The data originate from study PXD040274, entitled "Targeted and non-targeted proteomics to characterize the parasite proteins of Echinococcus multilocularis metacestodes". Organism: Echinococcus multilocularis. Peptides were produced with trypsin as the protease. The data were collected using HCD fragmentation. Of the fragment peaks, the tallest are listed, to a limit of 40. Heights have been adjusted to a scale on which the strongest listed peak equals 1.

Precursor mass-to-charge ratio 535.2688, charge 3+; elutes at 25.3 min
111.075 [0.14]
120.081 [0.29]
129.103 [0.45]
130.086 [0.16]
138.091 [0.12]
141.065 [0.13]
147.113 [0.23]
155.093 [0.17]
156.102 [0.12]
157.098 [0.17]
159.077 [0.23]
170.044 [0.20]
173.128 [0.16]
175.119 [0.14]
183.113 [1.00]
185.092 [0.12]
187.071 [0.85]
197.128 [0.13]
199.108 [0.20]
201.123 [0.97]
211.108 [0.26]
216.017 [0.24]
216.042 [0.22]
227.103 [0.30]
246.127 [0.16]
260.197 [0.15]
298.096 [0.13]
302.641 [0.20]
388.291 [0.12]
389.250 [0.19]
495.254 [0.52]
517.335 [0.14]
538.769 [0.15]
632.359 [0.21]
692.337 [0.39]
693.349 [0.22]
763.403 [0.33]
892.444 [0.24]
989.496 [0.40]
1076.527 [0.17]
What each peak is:
mz,ion
129.10,y1-H2O
130.09,y1-NH3
147.11,y1
201.12,a2
211.11,b2-H2O
260.20,y2
388.29,y3
495.25,y8++
517.34,y4
538.77,y9++
632.36,y5
763.40,y6
892.44,y7
989.50,y8
1076.53,y9
Peptide call: EVGEISPEMDEKLK - 99%
Bonds covered: 9 of 13
From protein: ATP synthase subunit alpha (EmuJ_000720500, A0A068Y4E4)
Organism: Echinococcus multilocularis